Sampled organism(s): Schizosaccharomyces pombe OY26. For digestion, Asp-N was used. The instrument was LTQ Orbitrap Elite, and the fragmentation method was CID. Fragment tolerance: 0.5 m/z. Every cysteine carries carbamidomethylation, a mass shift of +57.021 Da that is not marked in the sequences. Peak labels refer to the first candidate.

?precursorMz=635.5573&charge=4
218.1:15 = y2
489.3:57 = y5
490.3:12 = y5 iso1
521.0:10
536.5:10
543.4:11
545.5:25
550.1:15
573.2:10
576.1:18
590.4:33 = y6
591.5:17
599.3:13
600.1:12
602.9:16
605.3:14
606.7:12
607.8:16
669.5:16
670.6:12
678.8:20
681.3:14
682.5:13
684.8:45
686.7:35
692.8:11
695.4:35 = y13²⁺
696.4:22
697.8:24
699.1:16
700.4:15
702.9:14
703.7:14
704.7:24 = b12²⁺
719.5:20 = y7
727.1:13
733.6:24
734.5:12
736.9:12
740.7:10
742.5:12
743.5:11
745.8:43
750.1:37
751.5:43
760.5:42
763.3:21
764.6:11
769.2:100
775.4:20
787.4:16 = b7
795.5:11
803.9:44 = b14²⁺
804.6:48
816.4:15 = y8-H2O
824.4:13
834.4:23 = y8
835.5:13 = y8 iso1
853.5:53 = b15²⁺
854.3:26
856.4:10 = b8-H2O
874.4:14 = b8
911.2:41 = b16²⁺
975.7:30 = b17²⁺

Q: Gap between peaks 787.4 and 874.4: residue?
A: A gap of 87.0 fits serine (S), residue mass 87.0.

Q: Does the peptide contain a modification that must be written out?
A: None.

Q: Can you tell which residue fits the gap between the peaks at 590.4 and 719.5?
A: The separation is 129.1, consistent with glutamate (E) at residue mass 129.0.

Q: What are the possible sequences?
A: DTAKIEESFEQEKAVDETGVDAK
How sure: confident
Also possible: none